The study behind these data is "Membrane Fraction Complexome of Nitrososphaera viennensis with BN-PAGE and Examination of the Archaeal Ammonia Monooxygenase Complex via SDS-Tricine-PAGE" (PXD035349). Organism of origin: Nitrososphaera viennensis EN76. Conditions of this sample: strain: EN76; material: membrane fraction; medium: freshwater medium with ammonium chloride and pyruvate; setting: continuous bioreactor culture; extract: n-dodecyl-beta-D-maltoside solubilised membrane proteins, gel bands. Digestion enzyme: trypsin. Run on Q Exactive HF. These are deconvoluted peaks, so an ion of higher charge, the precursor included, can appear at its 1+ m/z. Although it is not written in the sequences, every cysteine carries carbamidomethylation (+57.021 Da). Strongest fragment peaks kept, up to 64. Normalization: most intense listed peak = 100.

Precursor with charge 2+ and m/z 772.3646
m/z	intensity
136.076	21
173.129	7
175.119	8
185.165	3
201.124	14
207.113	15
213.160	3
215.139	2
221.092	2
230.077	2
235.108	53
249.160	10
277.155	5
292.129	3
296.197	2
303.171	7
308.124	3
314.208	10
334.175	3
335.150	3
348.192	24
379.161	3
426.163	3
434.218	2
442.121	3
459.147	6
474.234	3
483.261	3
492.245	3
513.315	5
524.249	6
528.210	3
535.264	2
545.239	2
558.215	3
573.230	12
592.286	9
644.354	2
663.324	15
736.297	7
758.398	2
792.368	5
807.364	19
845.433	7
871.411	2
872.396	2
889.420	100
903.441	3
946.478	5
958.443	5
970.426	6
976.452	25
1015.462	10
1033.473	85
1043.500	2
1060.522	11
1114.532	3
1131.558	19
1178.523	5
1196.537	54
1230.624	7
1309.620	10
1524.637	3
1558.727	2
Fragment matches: 136.076 imm Y, 173.129 internal TV-CO, 175.119 y1, 201.124 internal TV, 207.113 a2, 221.092 internal YG, 235.108 b2, 249.160 internal LY-CO, 277.155 internal LY, 308.124 internal YGS, 334.175 internal LYG, 335.150 y2, 348.192 b3, 434.218 y3, 535.264 y4, 592.286 y5, 663.324 y6, 792.368 y7, 871.411 y8-H2O, 872.396 y8-NH3, 889.420 y8, 958.443 y9-H2O, 976.452 y9, 1015.462 y10-H2O, 1033.473 y10, 1178.523 y11-H2O, 1196.537 y11, 1309.620 y12
Likeliest peptide: YALYGSPEAGTVCR
ID confidence: secure, 99%
Close rivals: none in contention
PTMs: only the fixed ones; Explained intensity: 73%; Precursor neutral mass: 1542.715 Da